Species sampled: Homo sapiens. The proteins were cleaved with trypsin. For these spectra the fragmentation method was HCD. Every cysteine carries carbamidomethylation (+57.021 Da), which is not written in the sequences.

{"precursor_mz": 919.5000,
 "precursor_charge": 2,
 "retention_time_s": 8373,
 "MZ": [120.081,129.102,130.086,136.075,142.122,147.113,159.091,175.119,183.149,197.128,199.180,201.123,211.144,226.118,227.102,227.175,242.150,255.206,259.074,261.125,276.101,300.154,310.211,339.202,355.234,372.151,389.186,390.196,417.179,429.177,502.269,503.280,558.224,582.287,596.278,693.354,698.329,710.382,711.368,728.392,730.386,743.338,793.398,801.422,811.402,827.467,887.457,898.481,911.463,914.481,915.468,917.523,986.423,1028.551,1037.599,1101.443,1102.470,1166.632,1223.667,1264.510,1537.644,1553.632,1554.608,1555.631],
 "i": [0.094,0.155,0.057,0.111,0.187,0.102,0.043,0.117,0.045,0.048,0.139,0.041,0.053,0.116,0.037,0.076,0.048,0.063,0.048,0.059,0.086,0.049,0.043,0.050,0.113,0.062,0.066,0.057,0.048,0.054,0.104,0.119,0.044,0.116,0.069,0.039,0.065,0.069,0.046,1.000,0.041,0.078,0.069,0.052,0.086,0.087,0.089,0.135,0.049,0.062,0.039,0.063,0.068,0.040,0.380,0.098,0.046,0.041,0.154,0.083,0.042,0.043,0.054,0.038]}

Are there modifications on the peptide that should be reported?
Yes. What should be reported: oxidation on M4.

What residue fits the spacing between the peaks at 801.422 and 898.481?
A difference of 97.059 is observed; it matches proline (P), residue mass 97.053.

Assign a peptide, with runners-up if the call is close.
1. LIQM[+15.9949]LGEPLVPQLQDK, probability 99%

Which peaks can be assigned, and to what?
y1-H2O (129.102) | y1-NH3 (130.086) | y1 (147.113) | internal PL-CO (183.149) | internal VP (197.128) | a2 (199.180) | internal PL (211.144) | internal PQ (226.118) | internal EP (227.102) | b2 (227.175) | internal IQ (242.150) | internal M[+15.9949]L (261.125) | internal QM[+15.9949] (276.101) | internal LGE (300.154) | internal PLV (310.211) | internal PQL (339.202) | b3 (355.234) | internal IQM[+15.9949] (389.186) | y3 (390.196) | b4 (502.269) | y4 (503.280) | internal PQLQD (582.287) | y6-H2O (710.382) | y6-NH3 (711.368) | y6 (728.392) | b7 (801.422) | y7 (827.467) | b8 (898.481) | y9 (1037.599) | y10 (1166.632) | y11 (1223.667)

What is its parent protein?
SUMO-interacting motif-containing protein 1 (SIMC1, Q8NDZ2), residues 829 to 844.

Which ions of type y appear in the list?
y1, y3, y4, y6, y7, y9, y10 and y11.